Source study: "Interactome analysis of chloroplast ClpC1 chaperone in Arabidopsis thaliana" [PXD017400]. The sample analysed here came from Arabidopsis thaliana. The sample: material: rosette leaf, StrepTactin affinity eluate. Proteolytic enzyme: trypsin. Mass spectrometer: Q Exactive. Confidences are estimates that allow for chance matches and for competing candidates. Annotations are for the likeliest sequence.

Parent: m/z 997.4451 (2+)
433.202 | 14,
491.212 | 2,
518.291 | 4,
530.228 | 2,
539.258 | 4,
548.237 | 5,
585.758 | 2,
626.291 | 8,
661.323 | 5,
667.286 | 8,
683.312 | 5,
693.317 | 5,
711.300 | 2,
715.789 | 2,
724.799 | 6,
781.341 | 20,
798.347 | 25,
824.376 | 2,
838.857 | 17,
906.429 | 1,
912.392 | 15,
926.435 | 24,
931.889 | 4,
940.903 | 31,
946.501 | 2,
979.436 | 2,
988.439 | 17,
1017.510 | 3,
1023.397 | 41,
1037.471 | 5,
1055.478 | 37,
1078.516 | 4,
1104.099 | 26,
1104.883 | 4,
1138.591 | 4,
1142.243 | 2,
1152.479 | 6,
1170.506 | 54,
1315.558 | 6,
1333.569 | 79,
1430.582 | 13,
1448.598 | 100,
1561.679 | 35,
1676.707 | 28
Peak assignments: 539.258: y4; 626.291: y5; 798.347: y6; 926.435: y7; 1055.478: y8; 1170.506: y9; 585.758: y9++; 1333.569: y10; 667.286: y10++; 1448.598: y11; 724.799: y11++; 1561.679: y12; 781.341: y12++; 1676.707: y13; 838.857: y13++; 912.392: y14++; 940.903: y15++; 661.323: b6; 1037.471: y8-H2O; 1315.558: y10-H2O; 1430.582: y11-H2O; 931.889: y15-H2O++; 988.439: parent-H2O++; 491.212: internal-FDLD
Likeliest peptide: IGFDLDYDEKD(+57.02)SSYNR (prob. 50%) / IGFDLDYDEK(+57.02)DSSYNR (prob. 20%) / none of these (prob. 30%)